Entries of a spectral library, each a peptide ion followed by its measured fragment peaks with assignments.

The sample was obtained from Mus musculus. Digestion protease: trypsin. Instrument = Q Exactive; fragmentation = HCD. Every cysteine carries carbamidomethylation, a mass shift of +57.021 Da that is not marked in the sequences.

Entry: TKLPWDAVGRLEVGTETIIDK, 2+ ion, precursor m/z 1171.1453
1098.094: 999 b20++;
1000.030: 939 y18++;
1162.136: 563 precursor-H2O++;
984.039: 413 b18++;
975.532: 398 y9;
1040.573: 372 b19++;
1056.577: 372 y19++;
375.225: 369 y3;
1600.878: 339 y15;
741.395: 326 b6;
876.465: 239 y8;
927.989: 234 b17++ 13C;
1163.591: 228;
1465.834: 224 b13;
1366.773: 206 b12;
589.364: 203 y5;
343.234: 202 b3;
985.023: 193;
1164.073: 192;
262.140: 190 y2;
230.150: 181 b2;
975.030: 178 b18-H2O++;
927.491: 177 b17++;
1999.063: 171 y18;
1466.818: 156;
1967.071: 134 b18;
1107.598: 131 b10-NH3;
1149.126: 122;
1165.110: 119;
911.500: 116 b8;
488.308: 114 y4;
1752.929: 114 b16;
1367.755: 112;
918.478: 100 b17-H2O++;
325.222: 97 b3-H2O;
1107.106: 65;
1430.794: 65 y13;
228.725: 64;
1124.613: 63 b10;
1431.779: 60;
1852.954: 60;
1237.699: 60 b11;
747.371: 57;
1097.868: 53;
756.380: 53;
1607.814: 52;
1511.759: 52;
1138.577: 52;
399.168: 51 internal PWD;
2080.147: 50 b19;
991.522: 48 y18-NH3++;
1939.095: 46;
1000.219: 44;
1624.857: 43;
1031.580: 42 b19-H2O++;
918.996: 42 b17-NH3++;
812.925: 41;
270.180: 40;
2081.196: 40;
934.487: 36;
1089.076: 35 b20-H2O++;
204.087: 35;
228.706: 33;
1018.543: 33
Probability correct: 0.99

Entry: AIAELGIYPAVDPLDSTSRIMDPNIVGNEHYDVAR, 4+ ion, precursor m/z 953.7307
994.481: 999 y27+++;
1300.128: 621 y23++;
1048.835: 568 y28+++;
1483.729: 421 y13;
742.367: 335 y13++;
555.314: 328 b6;
385.207: 308 b4;
383.192: 302 internal PAVD;
1357.642: 285 y24++;
1491.223: 281 y27++;
1060.481: 191 y9;
668.397: 176 b7;
1116.536: 169;
1498.722: 168;
314.171: 146 internal IAE;
1159.551: 142 y10;
546.256: 141;
718.377: 137;
1137.552: 125 y20++;
867.090: 115 y23+++;
1407.175: 109 y25++;
749.863: 109;
345.224: 103 y3;
1043.505: 101 y18++;
442.230: 99;
831.409: 99;
831.896: 97;
1442.694: 88 y26++;
268.165: 86 internal PAV;
640.403: 84 a7;
527.319: 82 a6;
1231.564: 81;
498.293: 75 b5;
484.277: 74;
988.816: 73;
357.213: 68 a4;
431.229: 65 internal GIYP;
962.472: 64;
470.297: 63 a5;
938.458: 62 y25+++;
905.435: 61 y24+++;
1043.184: 60;
760.371: 58 y6;
371.193: 56 internal AELG;
332.160: 55 internal YPA;
453.270: 53;
1661.791: 52;
284.197: 52 internal LGI;
911.954: 51;
708.356: 50;
530.744: 47 y9++;
466.266: 44;
510.293: 43;
403.235: 42;
1195.063: 42 y21++;
537.303: 42 b6-H2O;
355.235: 41;
1401.667: 39;
962.158: 38;
261.123: 38 internal YP;
580.278: 38 y10++;
334.176: 37 internal GIY;
1291.629: 36 y23-NH3++;
650.387: 35 b7-H2O
Probability correct: 0.98

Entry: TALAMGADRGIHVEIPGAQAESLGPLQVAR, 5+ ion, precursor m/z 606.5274
740.443: 999 y7;
683.422: 710 y6;
768.406: 520 b15++;
845.442: 515 b17++;
880.961: 340 b18++;
711.863: 316 b14++;
795.384: 257;
944.990: 249 b19++;
473.284: 221 y4;
342.215: 213 y6++;
795.875: 195;
665.294: 194;
354.177: 174 internal PGAQ;
940.557: 171 y9;
270.109: 154;
370.726: 149 y7++;
759.398: 126 b15-H2O++;
853.530: 115 y8;
788.432: 115;
625.822: 112;
794.914: 111;
345.226: 110 y3;
682.362: 108;
1535.792: 107 b15;
227.177: 106;
563.962: 104 b17+++;
233.165: 94;
586.366: 91 y5;
858.947: 90;
721.834: 85;
587.641: 84 b18+++;
675.346: 79;
1536.820: 77;
597.813: 70 b12++;
654.007: 68 b20+++;
246.157: 67 y2;
1080.048: 62;
314.209: 60;
226.119: 59 internal PGA;
1057.549: 59 b11;
702.858: 58 b14-H2O++;
1363.720: 57 y27-NH3++;
980.514: 57 b20++;
243.146: 55;
1069.424: 54;
901.512: 52;
802.409: 52;
851.922: 51;
894.970: 50;
591.762: 49;
797.428: 49;
261.160: 47;
286.176: 41 b3;
357.215: 41 b4;
867.464: 41;
739.380: 40;
894.467: 40;
569.277: 39;
994.004: 38;
600.311: 38;
723.416: 37 y7-NH3;
1079.531: 35 b22-H2O++;
589.266: 35;
754.905: 35
Probability correct: 0.99

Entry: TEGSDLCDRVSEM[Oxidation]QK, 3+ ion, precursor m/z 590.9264
770.842: 999 y13++;
203.103: 596 a2;
738.844: 477 y13-CH4SO++;
231.098: 279 b2;
140.071: 188;
503.726: 137;
129.103: 135 y1-H2O;
584.759: 115 y9++;
185.093: 113;
168.066: 111;
641.803: 101 y10++ 13C;
835.361: 90 y14++;
698.817: 90 y11++;
147.113: 83 y1;
641.302: 80 y10++;
826.361: 76 y14-H2O++;
742.338: 72 y12++;
892.415: 65;
762.342: 64 y13-NH3++;
130.087: 64 y1-NH3;
761.848: 63 y13-H2O++;
136.077: 58;
666.822: 57;
779.328: 54;
803.374: 53;
1119.498: 47;
459.259: 46;
270.146: 45;
249.165: 43;
258.147: 42 y2-NH3;
213.088: 39 b2-H2O;
609.304: 35 y10-CH4SO++;
572.379: 33;
170.046: 27;
730.332: 26;
377.225: 25;
710.340: 24;
159.078: 23 internal EG-CO;
187.073: 23 internal EG;
422.209: 23 y3;
242.077: 22;
201.124: 21;
203.122: 21;
893.438: 20;
823.395: 20;
504.744: 20 y8++;
564.584: 19;
903.411: 18;
358.210: 18 y3-CH4SO;
795.388: 18;
1266.541: 18;
444.278: 18;
991.479: 18;
189.088: 18;
638.286: 17 y5;
175.121: 17;
361.203: 15;
725.839: 15;
721.834: 15;
288.121: 14 b3;
343.227: 14;
584.919: 14 precursor-H2O+++;
360.208: 14;
693.315: 14
Probability correct: 0.99

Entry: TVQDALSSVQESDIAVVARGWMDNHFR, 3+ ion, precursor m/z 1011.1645
1202.583: 999 y21++;
1159.067: 493 y20++;
1259.133: 440 y22++;
1066.015: 366 y18++;
1352.156: 307 y24++;
1115.549: 216 y19++;
937.458: 196 y16++;
573.292: 191 y4;
1294.653: 168 y23++;
1194.078: 166 y21-NH3++;
315.131: 154 internal QDA;
1057.495: 153 y18-NH3++;
497.236: 153 b5-H2O;
1001.989: 145 y17++;
244.093: 141 internal QD;
836.436: 127 y14++;
1407.676: 126 y25-NH3++;
1003.010: 125;
515.248: 100 b5;
1416.182: 97 y25++;
610.323: 89 b6-H2O;
677.393: 85;
628.332: 84 b6;
1175.594: 83;
938.784: 78;
1062.578: 77;
1343.639: 69 y24-NH3++;
920.505: 68;
228.843: 67;
444.209: 66 b4;
1151.042: 65;
1250.620: 64 y22-NH3++;
1831.889: 60;
1218.363: 57;
1218.118: 49;
329.183: 37 b3;
715.365: 37 b7;
1184.562: 37;
949.464: 36;
428.214: 35 internal QDAL;
227.067: 33;
997.450: 33;
991.546: 33;
706.357: 32;
498.225: 32 b5-NH3;
228.135: 32 internal VQ;
881.465: 30;
460.316: 30;
1142.569: 29;
1217.868: 29;
1250.112: 29 y22-H2O++;
1407.165: 29 y25-H2O++;
1005.147: 28;
833.475: 28;
1179.569: 28;
1098.028: 28;
369.177: 28;
1044.031: 27;
1163.573: 27 b22-H2O++;
482.261: 26;
1463.732: 26;
802.406: 25 b8;
645.309: 24 y10++;
300.156: 24 internal DAL
Probability correct: 0.99

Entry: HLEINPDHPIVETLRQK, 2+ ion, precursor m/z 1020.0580
1220.713: 999 y10;
819.399: 777 b7;
956.495: 725;
1011.050: 676 precursor-H2O++;
607.321: 660 b5;
1083.654: 636 y9;
1432.796: 622 y12;
956.009: 538;
251.151: 441 b2;
894.987: 398 y15++;
493.277: 379 b4;
1546.832: 368 y13;
362.183: 292 b3-H2O;
380.194: 280 b3;
951.533: 189 y16++;
1003.518: 186;
947.004: 180 b16++;
223.156: 164 a2;
957.474: 145;
1254.617: 139;
1788.963: 124 y15;
883.472: 116 b15++ 13C;
1660.926: 116;
774.447: 110 y6;
952.024: 105;
579.324: 66 a5;
1092.605: 65;
830.964: 65;
882.972: 60 b15++;
210.026: 57;
955.558: 55;
645.405: 54 y5;
1002.530: 54;
1659.898: 51;
998.041: 48;
886.983: 45;
1166.603: 43 b10;
794.939: 43;
976.502: 43;
537.267: 40;
215.140: 39 internal TL;
716.902: 38 y12++;
1394.695: 38 b12;
886.467: 37 y15-NH3++;
465.281: 36 a4;
848.972: 35;
749.832: 34;
288.135: 31;
431.274: 31 y3;
708.462: 30;
750.347: 30;
269.496: 30;
173.028: 29;
408.900: 28;
190.220: 25;
182.777: 25
Probability correct: 0.99